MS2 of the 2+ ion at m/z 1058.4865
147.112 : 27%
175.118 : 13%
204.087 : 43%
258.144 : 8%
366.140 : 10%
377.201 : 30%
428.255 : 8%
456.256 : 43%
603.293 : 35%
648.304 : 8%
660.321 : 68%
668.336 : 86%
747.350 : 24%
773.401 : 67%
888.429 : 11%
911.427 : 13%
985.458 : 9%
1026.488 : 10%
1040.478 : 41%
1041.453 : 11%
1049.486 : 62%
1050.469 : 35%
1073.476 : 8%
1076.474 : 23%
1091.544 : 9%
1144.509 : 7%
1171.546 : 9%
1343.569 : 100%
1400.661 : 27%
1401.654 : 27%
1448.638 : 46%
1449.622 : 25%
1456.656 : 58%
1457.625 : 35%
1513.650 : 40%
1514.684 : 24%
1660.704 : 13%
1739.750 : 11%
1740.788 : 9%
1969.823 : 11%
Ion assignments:
* 147.112 = y1
* 377.201 = y3
* 603.293 = y5
* 660.321 = y6
* 773.401 = y7
* 888.429 = y8
* 1076.474 = y10
* 1448.638 = y13
* 1660.704 = y15
* 456.256 = b4
* 668.336 = b6
* 911.427 = b8
* 1040.478 = b9
* 1343.569 = b12
* 1456.656 = b13
* 1513.650 = b14
* 1739.750 = b16
* 1969.823 = b18
* 258.144 = y2-H2O
* 1049.486 = parent-H2O++
Proposed sequence: RGEIPDGWEGMDIGPETEK
Probability correct: 99%
PTMs: none | Calculated monoisotopic mass: 2114.9579 Da | Precursor error: +0.3 ppm

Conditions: Cleaved with trypsin.